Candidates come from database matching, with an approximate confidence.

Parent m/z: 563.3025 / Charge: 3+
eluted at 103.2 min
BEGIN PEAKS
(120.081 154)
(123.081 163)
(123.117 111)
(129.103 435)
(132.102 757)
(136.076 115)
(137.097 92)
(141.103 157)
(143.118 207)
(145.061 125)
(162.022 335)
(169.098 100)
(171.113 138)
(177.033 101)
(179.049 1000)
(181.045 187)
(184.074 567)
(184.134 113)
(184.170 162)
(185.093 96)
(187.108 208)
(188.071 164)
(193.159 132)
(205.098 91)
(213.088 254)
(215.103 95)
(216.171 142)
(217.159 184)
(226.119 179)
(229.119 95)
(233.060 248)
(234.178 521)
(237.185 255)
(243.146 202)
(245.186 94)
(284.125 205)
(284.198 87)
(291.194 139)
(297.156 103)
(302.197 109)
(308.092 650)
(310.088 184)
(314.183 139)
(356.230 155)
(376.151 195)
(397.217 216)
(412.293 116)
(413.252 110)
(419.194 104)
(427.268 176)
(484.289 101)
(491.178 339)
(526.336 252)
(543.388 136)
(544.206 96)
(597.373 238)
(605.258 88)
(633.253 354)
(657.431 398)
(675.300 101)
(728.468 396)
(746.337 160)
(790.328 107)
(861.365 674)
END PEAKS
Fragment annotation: 132.10 is y1; 245.19 is y2; 543.39 is y5; 657.43 is y6; 728.47 is y7; 169.10 is b2; 284.13 is b3; 633.25 is b6; 746.34 is b7; 861.37 is b8; 284.20 is y3-H2O; 544.21 is b5-H2O; 141.10 is a2; 605.26 is a6; 314.18 is int(ANK); 356.23 is int(NKI); 376.15 is int(PDY); 412.29 is int(KIGI); 413.25 is int(VANK); 427.27 is int(ANKI); 491.18 is int(PDYD); 675.30 is int(PDYDAL); 136.08 is imm Y
Peptide call: APDYDALDVANKIGII (prob. 99%)
Elemental formula: C76H122N18O25; Share of listed intensity explained: 37%; Bond coverage: 10 of 15; Taxon: Mus musculus; Neutral mass: 1686.886 Da

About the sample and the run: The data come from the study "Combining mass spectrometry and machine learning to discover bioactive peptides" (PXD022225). Organism: Mus musculus. Digestion protocol: none (no protease). Frag. method: HCD.